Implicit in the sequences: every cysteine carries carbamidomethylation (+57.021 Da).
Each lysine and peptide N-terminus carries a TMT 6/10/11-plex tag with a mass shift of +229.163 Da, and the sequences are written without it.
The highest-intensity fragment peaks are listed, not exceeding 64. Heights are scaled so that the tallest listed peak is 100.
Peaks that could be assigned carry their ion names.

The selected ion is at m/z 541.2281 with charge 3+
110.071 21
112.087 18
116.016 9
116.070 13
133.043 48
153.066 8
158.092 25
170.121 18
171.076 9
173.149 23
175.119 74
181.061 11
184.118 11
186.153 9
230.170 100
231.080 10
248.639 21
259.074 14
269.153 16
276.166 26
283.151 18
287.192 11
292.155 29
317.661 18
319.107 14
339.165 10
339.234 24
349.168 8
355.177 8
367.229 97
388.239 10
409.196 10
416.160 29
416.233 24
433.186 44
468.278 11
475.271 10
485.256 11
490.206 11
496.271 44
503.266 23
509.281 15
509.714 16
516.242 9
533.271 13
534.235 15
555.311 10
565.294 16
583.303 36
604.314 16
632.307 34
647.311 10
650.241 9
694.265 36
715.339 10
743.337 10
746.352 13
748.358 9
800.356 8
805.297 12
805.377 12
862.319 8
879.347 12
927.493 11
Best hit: no peptide assigned

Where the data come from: This one is from Homo sapiens. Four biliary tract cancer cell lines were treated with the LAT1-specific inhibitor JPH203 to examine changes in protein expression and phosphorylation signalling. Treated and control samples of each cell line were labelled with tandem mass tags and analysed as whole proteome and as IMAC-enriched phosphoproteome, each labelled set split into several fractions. The sample: strain: HuCCT1; material: biliary tract cancer cells; extract: whole proteome. The protein sample was treated with trypsin for digestion. Note that the instrument was Q Exactive.